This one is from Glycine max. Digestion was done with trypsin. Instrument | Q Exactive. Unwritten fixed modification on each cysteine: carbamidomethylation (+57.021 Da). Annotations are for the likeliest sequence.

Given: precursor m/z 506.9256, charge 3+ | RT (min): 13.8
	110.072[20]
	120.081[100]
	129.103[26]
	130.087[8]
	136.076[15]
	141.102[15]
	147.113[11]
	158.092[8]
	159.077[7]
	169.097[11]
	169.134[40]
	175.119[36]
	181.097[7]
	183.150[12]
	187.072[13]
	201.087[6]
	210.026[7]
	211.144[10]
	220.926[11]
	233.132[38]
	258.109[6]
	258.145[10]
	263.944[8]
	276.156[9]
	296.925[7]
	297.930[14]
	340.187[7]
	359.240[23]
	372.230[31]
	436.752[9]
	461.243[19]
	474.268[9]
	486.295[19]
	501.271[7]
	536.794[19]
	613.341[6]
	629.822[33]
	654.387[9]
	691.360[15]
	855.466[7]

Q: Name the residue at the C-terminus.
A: Residue: arginine (R).

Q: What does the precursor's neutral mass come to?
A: Mass (neutral) 1517.755 Da, computed as (m/z − 1.00728) × 3.

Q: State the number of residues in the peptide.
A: Residue count: 13.

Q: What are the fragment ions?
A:
158.09 → y1-NH3
175.12 → y1
233.13 → a2
258.11 → int(GEA)
359.24 → y3
372.23 → y6^2+
436.75 → y7^2+
474.27 → y4
501.27 → y8^2+
536.79 → y9^2+
613.34 → y5-NH3
629.82 → y11^2+
855.47 → y7-NH3

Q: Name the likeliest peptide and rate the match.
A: {"M(ox)LGEAEEIRDIAR": "99%"}

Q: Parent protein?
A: 2-hydroxyisoflavanone synthase (IFS2, Q9SWR5), residues 191 to 203 (shared; other genes: 6).